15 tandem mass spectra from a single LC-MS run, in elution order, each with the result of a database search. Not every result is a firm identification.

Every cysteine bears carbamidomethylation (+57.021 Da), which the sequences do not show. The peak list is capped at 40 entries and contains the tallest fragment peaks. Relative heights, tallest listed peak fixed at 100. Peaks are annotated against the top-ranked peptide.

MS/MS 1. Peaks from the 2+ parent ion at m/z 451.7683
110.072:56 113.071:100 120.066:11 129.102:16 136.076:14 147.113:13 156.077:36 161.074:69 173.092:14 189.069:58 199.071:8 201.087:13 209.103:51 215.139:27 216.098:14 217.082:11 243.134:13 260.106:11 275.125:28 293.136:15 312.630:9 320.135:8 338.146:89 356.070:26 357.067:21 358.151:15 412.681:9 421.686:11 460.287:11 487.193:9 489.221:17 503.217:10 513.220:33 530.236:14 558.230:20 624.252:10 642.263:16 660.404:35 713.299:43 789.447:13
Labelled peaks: 147.113 y1 +K; 460.287 y3 +K(gg)A; 660.404 y5 +SI; 789.447 y6 +E; 243.134 b2 +LE; 129.102 y1-H2O; 215.139 a2
Potential peptides:
#1 LESIK(gg)AK | moderate, 70%

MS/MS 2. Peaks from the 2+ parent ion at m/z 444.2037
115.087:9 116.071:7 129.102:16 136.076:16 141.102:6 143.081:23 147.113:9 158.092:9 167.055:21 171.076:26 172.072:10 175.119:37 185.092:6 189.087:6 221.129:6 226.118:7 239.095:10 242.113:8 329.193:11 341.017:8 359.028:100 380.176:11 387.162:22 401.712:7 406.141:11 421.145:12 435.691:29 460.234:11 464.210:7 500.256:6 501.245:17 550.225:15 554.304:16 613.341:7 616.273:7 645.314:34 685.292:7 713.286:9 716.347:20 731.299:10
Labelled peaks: -
Potential peptides: unidentified

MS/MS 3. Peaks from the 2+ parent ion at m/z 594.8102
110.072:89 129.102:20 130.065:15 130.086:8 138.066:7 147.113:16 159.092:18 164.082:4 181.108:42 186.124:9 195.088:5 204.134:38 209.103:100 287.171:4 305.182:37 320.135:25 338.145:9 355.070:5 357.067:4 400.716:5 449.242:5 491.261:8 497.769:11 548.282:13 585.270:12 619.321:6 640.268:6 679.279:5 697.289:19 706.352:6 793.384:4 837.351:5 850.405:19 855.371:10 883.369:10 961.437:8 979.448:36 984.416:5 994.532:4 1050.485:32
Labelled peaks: -
Potential peptides: unknown
Part of the spectrum fits: HAEGSSAGWTGK/2 at m/z 594.28, with 147.113 y1; 204.134 y2; 209.103 b2; 305.182 y3; 338.145 b3; 491.261 y4; 548.282 y5; 619.321 y6; 640.268 b7; 697.289 b8; 706.352 y7; 793.384 y8; 850.405 y9; 883.369 b9; 979.448 y10; 984.416 b10; 1050.485 y11

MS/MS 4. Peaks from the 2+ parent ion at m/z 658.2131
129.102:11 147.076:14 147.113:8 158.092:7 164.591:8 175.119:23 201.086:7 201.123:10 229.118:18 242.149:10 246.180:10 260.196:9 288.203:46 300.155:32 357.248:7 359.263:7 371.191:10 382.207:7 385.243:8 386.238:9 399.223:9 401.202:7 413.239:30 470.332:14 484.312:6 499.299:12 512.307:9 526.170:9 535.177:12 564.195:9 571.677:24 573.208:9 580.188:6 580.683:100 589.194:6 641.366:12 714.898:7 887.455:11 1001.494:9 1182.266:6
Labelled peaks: -
Potential peptides: unidentified

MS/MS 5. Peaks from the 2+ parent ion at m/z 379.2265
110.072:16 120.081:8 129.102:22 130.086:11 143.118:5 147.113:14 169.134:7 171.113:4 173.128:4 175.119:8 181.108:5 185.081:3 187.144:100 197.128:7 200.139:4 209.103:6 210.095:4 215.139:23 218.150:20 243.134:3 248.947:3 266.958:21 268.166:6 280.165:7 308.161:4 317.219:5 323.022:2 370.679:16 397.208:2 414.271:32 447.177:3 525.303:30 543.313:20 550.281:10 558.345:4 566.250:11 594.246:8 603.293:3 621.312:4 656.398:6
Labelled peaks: 147.113 y1 +K; 218.150 y2 +A; 317.219 y3 +V; 414.271 y4 +P; 543.313 y5 +E; 656.398 y6 +L; 215.139 b2 +TL; 129.102 y1-H2O; 130.086 y1-NH3; 200.139 y2-H2O; 525.303 y5-H2O; 197.128 b2-H2O; 187.144 a2; 143.118 int VA-CO; 171.113 int VA; 243.134 int LE; 268.166 int PVA; 397.208 int EPVA
Potential peptides:
#1 TLEPVAK | very strong, 98%
PTMs: none; Formula: C34H60N8O11; Precursor mass error: +0.4 ppm; Share of listed intensity explained: 66%; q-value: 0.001; Residues the ladder does not order: none

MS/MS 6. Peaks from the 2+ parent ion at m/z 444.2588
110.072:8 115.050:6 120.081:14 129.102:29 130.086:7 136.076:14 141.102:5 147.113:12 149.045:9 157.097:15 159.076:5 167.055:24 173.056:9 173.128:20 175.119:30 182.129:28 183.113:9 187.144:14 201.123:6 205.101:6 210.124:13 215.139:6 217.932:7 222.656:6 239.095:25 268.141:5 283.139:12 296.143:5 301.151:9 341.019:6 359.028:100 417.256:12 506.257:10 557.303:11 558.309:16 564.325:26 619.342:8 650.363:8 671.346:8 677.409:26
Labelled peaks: -
Potential peptides: not identified

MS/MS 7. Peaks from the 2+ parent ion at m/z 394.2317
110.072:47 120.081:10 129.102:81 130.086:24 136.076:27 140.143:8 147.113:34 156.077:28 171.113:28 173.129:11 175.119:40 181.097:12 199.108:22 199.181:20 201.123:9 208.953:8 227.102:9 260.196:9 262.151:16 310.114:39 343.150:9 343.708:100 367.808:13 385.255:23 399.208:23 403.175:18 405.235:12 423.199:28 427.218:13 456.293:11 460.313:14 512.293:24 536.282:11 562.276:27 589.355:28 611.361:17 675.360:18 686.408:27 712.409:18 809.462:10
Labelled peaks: 147.113 y1 +K; 260.196 y2 +I; 460.313 y4 +SL; 589.355 y5 +E; 686.408 y6 +P; 343.708 y6++; 199.108 b2 +TP; 129.102 y1-H2O; 130.086 y1-NH3; 181.097 b2-H2O; 171.113 a2; 427.218 int PESL
Potential peptides:
#1 TPESLIK | strong, 85%
PTMs: none; Formula: C35H62N8O12; Precursor mass error: +0.2 ppm; Share of listed intensity explained: 42%; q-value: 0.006; Residues the ladder does not order: S4-L5

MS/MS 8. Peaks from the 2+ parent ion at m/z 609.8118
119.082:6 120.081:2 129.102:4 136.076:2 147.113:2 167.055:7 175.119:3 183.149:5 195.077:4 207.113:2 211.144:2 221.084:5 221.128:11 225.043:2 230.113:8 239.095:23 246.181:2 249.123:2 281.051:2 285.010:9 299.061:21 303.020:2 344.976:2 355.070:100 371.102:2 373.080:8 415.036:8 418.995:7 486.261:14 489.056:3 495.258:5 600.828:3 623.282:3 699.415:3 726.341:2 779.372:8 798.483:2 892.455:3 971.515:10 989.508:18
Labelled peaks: 175.119 y1 +R; 623.282 y5; 779.372 y7 +GV; 892.455 y8 +L; 989.508 y9 +P; 495.258 y9++; 230.113 b2 +TQ
Potential peptides:
#1 TQPLGVMSTER | strong, 90%
PTMs: none; Formula: C50H87N15O18S; Precursor mass error: +1.3 ppm; Share of listed intensity explained: 15%; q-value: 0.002; Residues the ladder does not order: T1-Q2, G5-V6, M7-E10

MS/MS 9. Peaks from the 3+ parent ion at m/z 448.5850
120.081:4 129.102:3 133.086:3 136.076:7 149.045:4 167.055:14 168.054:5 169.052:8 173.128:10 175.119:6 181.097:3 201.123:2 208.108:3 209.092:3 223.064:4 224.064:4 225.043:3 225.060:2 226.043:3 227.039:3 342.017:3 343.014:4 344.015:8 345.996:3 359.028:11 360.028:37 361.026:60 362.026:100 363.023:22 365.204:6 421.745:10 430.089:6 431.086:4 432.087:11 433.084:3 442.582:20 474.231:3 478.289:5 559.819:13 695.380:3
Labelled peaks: 175.119 y1 +R; 474.231 y4 +PSD; 365.204 y6++ +VR; 421.745 y7++ +I; 478.289 y8++ +L; 559.819 y9++ +Y; 208.108 b2-H2O; 209.092 b2-NH3; 442.582 prec-H2O+++; 136.076 imm Y
Potential peptides:
#1 QPYLIVRPSDR | strong, 95%
PTMs: none; Formula: C60H98N18O17; Precursor mass error: -1.9 ppm; Share of listed intensity explained: 18%; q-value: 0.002; Residues the ladder does not order: Q1-P2, V6-R7, P8-D10

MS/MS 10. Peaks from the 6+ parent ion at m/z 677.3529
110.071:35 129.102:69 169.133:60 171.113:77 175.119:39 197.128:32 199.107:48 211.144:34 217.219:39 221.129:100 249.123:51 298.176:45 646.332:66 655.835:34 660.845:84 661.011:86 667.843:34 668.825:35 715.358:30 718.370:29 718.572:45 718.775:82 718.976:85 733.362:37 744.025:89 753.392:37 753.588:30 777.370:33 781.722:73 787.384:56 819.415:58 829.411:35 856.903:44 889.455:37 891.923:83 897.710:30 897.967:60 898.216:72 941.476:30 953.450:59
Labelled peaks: 175.119 y1 +R; 646.332 y6; 733.362 y7 +S; 953.450 y9 +GY; 744.025 y22+++; 781.722 y23+++ +L; 819.415 y24+++ +L; 889.455 y26+++ +PL; 199.107 b2 +TP; 298.176 b3 +V; 715.358 y7-H2O; 171.113 a2; 110.071 imm H
Potential peptides:
#1 TPVSSPSVSHSAQKPLLLSSSARPPVSSSPHGYSPVGMSR | strong, 90%
PTMs: none; Formula: C175H284N52O57S; Precursor mass error: +2.3 ppm; Share of listed intensity explained: 33%; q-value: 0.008; Residues the ladder does not order: T1-P2, S4-K14, P15-L16, S19-H31, G32-Y33, P35-S39

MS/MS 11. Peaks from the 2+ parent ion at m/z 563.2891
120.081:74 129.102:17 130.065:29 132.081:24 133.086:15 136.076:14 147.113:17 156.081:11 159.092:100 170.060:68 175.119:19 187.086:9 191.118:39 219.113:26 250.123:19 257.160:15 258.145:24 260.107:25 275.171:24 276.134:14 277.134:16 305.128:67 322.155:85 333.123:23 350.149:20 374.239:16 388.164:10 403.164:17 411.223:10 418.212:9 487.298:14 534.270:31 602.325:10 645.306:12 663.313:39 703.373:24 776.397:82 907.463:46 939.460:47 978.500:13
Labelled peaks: -
Potential peptides: no reliable match
Part of the spectrum fits: WYLECVQK/2 at m/z 563.27, with 147.113 y1; 275.171 y2; 350.149 b2; 374.239 y3; 534.270 y4; 663.313 y5; 776.397 y6; 939.460 y7

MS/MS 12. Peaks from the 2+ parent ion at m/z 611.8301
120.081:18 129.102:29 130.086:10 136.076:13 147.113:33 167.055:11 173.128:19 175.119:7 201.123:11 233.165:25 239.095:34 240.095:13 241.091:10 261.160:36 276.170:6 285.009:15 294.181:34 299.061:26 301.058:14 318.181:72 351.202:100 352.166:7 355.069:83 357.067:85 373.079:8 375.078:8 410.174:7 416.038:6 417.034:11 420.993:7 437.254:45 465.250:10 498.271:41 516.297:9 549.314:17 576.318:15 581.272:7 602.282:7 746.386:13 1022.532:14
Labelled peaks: 175.119 y1 +R; 516.297 y4 +PMI; 746.386 y6 +TE; 1022.532 y8 +YL; 201.123 b2 +TV; 173.128 a2; 136.076 imm Y
Potential peptides:
#1 TVYLTEPMIR | weak, 60%

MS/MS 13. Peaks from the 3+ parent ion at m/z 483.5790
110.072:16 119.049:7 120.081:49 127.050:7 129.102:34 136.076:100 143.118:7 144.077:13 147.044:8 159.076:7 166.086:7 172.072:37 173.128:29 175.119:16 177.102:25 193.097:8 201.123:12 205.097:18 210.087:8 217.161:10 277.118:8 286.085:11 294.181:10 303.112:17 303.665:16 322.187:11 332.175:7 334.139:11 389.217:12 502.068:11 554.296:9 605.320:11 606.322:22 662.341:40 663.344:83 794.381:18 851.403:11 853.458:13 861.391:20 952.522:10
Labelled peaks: 166.086 y1 +F; 294.181 y2 +K; 554.296 y4 +PY; 853.458 y7 +GNK; 952.522 y8 +V; 193.097 a2; 334.139 int GFE; 389.217 int KPY; 120.081 imm F; 136.076 imm Y
Potential peptides:
#1 YGFEVGNKPYKF | strong, 85%
PTMs: none; Formula: C71H97N15O18; Precursor mass error: +1.1 ppm; Share of listed intensity explained: 30%; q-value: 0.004; Residues the ladder does not order: Y1-E4, G6-K8, P9-Y10

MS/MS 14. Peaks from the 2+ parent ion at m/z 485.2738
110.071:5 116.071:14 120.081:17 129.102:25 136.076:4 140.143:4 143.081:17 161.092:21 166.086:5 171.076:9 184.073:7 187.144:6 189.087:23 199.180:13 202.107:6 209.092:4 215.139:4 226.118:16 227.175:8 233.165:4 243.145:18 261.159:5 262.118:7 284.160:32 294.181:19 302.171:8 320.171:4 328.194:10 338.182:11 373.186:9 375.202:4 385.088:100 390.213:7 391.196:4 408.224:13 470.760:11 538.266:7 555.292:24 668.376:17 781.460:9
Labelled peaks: -
Potential peptides: not identified

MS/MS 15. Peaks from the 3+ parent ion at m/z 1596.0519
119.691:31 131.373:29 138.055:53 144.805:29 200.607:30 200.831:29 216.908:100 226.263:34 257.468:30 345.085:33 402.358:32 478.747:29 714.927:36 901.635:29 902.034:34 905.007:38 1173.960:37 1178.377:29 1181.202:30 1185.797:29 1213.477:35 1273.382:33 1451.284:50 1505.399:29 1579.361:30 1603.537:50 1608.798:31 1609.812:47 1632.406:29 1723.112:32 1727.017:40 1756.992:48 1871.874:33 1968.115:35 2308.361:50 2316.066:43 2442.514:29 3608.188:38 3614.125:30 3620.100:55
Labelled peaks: -
Potential peptides: no reliable match

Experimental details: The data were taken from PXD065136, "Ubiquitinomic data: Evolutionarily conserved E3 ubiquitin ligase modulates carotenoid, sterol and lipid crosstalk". The sample derives from Phaffia rhodozyma. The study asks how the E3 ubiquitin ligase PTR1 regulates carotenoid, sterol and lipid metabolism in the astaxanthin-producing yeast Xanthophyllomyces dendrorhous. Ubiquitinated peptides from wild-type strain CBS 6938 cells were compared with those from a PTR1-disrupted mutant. Sample conditions: strain: CBS 6938; genotype: wild type; material: cells; time: 12 h culture; extract: K-ε-GG ubiquitin remnant peptide enrichment. Proteins were proteolysed with trypsin. How were the spectra acquired? On Q Exactive HF-X, using HCD.